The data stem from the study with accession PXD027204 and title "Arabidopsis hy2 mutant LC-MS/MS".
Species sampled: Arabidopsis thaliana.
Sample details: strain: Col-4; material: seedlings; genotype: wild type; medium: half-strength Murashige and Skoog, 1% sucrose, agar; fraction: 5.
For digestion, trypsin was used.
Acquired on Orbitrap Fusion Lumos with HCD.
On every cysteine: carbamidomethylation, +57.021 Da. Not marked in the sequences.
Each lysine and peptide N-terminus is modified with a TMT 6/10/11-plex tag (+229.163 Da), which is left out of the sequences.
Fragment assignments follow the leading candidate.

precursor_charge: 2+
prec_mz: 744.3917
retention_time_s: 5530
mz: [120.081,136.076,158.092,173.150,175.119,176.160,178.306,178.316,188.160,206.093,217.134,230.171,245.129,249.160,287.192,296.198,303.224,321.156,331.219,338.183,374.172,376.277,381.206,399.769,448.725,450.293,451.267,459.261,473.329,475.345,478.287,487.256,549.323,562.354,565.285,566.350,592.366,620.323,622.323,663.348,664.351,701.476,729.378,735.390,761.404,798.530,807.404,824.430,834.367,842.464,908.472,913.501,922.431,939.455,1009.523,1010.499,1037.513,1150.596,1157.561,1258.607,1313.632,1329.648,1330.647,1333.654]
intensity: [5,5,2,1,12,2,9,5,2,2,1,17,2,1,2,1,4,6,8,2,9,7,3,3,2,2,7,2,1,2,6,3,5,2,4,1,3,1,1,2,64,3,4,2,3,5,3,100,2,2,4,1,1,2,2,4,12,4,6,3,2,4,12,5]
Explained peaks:
* 175.12 = y1 +R
* 338.18 = y2 +Y
* 451.27 = y3 +I
* 824.43 = y6 +PFE
* 939.46 = y7 +D
* 1010.50 = y8 +A
* 1157.56 = y9 +F
* 331.22 = b1 +T
* 478.29 = b2 +F
* 549.32 = b3 +A
* 664.35 = b4 +D
* 761.40 = b5 +P
* 908.47 = b6 +F
* 1037.51 = b7 +E
* 1150.60 = b8 +I
* 158.09 = y1-NH3
* 321.16 = y2-NH3
* 807.40 = y6-NH3
* 922.43 = y7-NH3
* 303.22 = a1
* 450.29 = a2
* 1009.52 = a7
* 735.39 = precursor-H2O^2
* 217.13 = int(PF-CO)
* 245.13 = int(PF)
* 374.17 = int(PFE)
* 487.26 = int(PFEI)
* 120.08 = Imm-F
* 136.08 = Imm-Y
* 230.17 = cleaved tag
Proposed sequence: TFADPFEIYR, almost certain, 99%
Mods: only the fixed ones | Monoisotopic mass: 1486.7659 Da | Precursor error: +2.0 ppm | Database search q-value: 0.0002 | Neutral mass: 1486.769 Da